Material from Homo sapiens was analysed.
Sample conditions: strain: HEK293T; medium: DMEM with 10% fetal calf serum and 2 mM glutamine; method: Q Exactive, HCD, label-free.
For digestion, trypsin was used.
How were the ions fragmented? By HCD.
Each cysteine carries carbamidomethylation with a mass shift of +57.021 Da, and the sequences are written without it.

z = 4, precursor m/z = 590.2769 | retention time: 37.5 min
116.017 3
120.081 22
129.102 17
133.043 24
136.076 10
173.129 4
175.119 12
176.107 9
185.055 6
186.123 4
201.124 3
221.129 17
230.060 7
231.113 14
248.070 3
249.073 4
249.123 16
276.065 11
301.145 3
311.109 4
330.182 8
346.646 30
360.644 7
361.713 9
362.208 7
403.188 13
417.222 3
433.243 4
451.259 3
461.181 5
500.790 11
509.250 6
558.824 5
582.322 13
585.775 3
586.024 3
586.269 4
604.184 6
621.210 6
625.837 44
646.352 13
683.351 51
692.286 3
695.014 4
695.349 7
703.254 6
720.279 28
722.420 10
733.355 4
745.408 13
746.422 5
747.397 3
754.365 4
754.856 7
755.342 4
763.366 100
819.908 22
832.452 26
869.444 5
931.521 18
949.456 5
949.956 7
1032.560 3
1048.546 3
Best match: CDGKCVICDSYVRPCTLVR (prob. 99%)
Share of listed intensity explained: 60%
Cleavages seen: 13 of 18
From protein: PHD finger-like domain-containing protein 5A (PHF5A, Q7RTV0)
Location: 26-44
Taxon: Homo sapiens
Order not shown by the fragments: G3-K4, P14-V18
Matched peaks: 133.043 (a1), 136.076 (immonium Y), 175.119 (y1), 186.123 (internal GK), 248.070 (a2), 276.065 (b2), 311.109 (b5 2+), 360.644 (b6 2+), 451.259 (y7 2+), 461.181 (b4), 500.790 (y8 2+), 509.250 (y12 3+), 582.322 (y9 2+), 585.775 (precursor-H2O 4+), 586.024 (precursor-NH3 4+), 604.184 (b5-NH3), 621.210 (b5), 625.837 (y10 2+), 683.351 (y11 2+), 692.286 (a6), 695.014 (y17 3+), 695.349 (y17 3+ M+1), 703.254 (b6-NH3), 720.279 (b6), 733.355 (y18 3+), 745.408 (y6), 754.365 (y12-H2O 2+), 754.856 (y12-NH3 2+), 763.366 (y12 2+), 819.908 (y13 2+), 869.444 (y14 2+), 949.456 (y15 2+), 949.956 (y15 2+ M+1)